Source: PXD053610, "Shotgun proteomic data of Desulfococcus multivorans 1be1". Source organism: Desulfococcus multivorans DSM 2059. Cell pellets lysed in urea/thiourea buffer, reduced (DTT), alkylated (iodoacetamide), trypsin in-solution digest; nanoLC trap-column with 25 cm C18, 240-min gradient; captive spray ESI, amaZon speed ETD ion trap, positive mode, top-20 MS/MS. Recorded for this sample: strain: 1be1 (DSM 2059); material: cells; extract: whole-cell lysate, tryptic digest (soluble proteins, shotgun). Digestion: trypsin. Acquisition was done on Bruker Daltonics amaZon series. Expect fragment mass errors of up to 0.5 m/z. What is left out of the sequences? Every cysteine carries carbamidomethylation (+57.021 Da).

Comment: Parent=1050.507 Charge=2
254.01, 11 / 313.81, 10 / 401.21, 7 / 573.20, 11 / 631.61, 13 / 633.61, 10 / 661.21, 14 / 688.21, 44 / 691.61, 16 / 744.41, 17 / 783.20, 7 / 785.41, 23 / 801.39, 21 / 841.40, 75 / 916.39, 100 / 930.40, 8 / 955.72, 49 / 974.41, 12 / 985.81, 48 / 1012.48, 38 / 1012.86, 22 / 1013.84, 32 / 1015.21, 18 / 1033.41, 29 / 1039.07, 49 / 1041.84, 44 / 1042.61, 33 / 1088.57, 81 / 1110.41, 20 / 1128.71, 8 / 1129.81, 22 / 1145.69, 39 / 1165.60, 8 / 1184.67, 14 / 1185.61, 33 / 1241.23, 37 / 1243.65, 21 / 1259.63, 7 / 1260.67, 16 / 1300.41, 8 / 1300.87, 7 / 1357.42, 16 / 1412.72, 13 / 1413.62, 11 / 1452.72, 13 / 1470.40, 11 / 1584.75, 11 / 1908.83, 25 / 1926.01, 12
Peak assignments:
* 401.21 = y3 +ILR
* 631.61 = y5 +DD
* 744.41 = y6 +L
* 841.40 = y7 +P
* 955.72 = y8 +N
* 1012.48 = y9 +G
* 1184.67 = y11 +GD
* 1412.72 = y13 +LD
* 930.40 = y17(2+)
* 573.20 = b6
* 688.21 = b7 +D
* 801.39 = b8 +L
* 916.39 = b9 +D
* 1088.57 = b11 +GD
* 1145.69 = b12 +G
* 1259.63 = b13 +N
* 1584.75 = b16 +PLD
* 1926.01 = b19 +DIL
* 1110.41 = y10-NH3
* 783.20 = b8-H2O
* 1452.72 = b15-NH3
* 1908.83 = b19-NH3
* 1041.84 = p-H2O(2+)
* 1413.62 = y13 iso1
Putative IDs:
#1 GLASMLDLDGDGNPLDDILR | 0.99
Molecular formula: C88H146N24O33S
Cleavages seen: 13 of 19
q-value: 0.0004
Organism: Desulfococcus multivorans
Observed mass: 2098.999 Da